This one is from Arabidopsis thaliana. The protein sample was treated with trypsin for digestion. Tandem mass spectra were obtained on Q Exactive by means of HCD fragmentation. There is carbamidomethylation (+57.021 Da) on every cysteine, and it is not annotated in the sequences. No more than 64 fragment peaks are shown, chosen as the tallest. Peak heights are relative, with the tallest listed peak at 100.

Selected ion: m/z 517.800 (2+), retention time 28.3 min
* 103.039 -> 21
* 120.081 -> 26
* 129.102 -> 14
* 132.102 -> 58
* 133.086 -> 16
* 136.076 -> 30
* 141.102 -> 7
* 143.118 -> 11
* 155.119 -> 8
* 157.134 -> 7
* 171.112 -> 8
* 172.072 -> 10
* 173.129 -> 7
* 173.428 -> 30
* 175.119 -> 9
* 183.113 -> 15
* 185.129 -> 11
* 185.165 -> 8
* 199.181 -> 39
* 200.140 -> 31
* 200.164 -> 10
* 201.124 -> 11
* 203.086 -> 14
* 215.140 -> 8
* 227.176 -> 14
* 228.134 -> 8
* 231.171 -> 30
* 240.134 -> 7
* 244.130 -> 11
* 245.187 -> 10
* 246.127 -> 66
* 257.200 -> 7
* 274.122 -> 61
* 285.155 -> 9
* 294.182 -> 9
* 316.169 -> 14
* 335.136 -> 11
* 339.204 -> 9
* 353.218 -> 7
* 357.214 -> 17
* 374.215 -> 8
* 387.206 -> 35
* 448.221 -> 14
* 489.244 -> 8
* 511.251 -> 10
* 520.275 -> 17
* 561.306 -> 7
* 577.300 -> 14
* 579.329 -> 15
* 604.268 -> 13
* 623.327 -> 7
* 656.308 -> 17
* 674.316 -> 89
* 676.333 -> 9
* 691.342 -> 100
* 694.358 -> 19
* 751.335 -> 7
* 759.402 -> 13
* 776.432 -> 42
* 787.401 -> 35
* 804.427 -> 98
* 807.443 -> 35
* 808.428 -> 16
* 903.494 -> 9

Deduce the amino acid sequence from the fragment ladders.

Precursor neutral mass is 1033.585 Da (m/z 517.800, charge state 2+).

Starting from a proton (1.007), the b series reads from the N-terminus:
b2 244.130: +243.123 = tentatively D + K, or R + S, order unknown
b3 357.214: +113.084 = L/I
b4 520.275: +163.061 = Y
b5 577.300: +57.025 = G
b6 691.342: +114.042 = N
b7 804.427: +113.085 = L/I
b8 903.494: +99.067 = V
Last b ion to whole peptide (MH+, less water): 113.09 = L/I

Partial sequence: [243.123 Da]LYGNLVL. L is written for L/I.

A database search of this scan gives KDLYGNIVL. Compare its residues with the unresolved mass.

243.123: KD, 243.122 by calculation
Peptide mass: 1033.581 Da (calculated).

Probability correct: 99%
Fragment annotation: 132.102: y_1, 231.171: y_2, 244.130: b_2, 357.214: b_3, 520.275: b_4, 577.300: b_5, 691.342: b_6, 804.427: b_7, 903.494: b_8, 339.204: b_3-H2O, 674.316: b_6-NH3, 787.401: b_7-NH3, 776.432: a_7, 285.155: int GNI, 335.136: int YGN, 448.221: int LYGN, 136.076: imm. Y